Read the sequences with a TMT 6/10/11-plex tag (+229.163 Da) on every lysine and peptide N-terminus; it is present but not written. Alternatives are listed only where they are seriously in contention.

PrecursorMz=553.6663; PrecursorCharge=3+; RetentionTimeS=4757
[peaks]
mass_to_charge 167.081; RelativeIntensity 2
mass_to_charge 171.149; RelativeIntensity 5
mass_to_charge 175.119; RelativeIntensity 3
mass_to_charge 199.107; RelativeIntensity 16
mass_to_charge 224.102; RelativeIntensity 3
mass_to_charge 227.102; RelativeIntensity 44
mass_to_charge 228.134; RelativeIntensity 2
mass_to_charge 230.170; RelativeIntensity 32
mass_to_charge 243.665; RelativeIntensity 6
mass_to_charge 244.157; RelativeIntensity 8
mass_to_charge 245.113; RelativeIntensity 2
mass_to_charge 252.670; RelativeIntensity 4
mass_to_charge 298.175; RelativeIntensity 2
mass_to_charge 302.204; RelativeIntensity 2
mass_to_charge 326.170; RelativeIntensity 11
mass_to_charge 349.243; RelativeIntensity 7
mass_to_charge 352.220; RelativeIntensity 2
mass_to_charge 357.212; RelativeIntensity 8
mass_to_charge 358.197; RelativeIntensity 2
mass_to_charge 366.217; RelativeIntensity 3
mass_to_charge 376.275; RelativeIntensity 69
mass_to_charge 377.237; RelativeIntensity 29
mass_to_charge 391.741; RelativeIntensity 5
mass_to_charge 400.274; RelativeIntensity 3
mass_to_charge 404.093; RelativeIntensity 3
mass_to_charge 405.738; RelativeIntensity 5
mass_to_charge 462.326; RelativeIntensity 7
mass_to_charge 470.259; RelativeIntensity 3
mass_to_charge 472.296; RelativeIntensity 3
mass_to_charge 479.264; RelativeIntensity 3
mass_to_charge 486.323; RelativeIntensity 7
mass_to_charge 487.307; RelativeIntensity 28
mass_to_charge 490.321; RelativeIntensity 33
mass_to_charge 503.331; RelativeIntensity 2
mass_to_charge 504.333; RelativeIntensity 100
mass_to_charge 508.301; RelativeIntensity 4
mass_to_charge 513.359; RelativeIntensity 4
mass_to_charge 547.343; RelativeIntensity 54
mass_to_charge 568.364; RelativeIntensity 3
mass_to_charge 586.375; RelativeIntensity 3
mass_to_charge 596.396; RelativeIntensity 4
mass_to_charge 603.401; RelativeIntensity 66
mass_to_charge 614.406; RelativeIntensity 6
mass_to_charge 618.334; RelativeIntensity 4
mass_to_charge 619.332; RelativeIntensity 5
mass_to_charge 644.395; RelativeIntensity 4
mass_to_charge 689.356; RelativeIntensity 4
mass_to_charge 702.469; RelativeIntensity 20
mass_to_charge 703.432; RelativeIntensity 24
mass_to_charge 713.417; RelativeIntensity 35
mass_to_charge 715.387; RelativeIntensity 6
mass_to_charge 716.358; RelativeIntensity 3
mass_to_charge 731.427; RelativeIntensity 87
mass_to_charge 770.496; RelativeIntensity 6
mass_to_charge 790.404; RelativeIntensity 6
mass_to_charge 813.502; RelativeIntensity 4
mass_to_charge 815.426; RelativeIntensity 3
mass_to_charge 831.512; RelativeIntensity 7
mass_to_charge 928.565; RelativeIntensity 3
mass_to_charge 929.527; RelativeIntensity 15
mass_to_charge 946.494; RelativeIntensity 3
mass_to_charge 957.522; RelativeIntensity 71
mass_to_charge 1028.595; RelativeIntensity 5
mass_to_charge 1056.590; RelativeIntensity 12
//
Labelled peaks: 376.275 y1, 504.333 y2, 252.670 y2(2+), 603.401 y3, 302.204 y3(2+), 702.469 y4, 831.512 y5, 928.565 y6, 508.301 y7(2+), 377.237 b1, 490.321 b2, 547.343 b3, 644.395 b4, 731.427 b5, 957.522 b7, 1056.590 b8, 486.323 y2-H2O, 487.307 y2-NH3, 244.157 y2-NH3(2+), 586.375 y3-NH3, 813.502 y5-H2O, 713.417 b5-H2O, 349.243 a1, 462.326 a2, 703.432 a5, 929.527 a7, 1028.595 a8, 199.107 PE-CO internal, 227.102 PE internal, 228.134 VQ internal, 326.170 PEV internal, 230.170 tag ion
Rank 1: FIGPSPEVVQK
Est. probability: 99%
PTMs: only the fixed ones | Intensity explained: 87% | From protein: Pyruvate carboxylase (Pcb, Q0E9E2) | Protein's organism: Drosophila melanogaster | Measured neutral mass: 1657.977 Da | Order not fixed by the main ion series: none

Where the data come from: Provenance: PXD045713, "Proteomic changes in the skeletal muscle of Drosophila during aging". Species sampled: Drosophila melanogaster. Conditions of this sample: run type: fraction series; strain: w1118; material: thorax (skeletal muscle), male; mixed conditions: age 1 week and 8 weeks; fraction: 4. The peptides come from proteins digested with trypsin. Peptides were fragmented with HCD and the spectra were recorded on Orbitrap Fusion.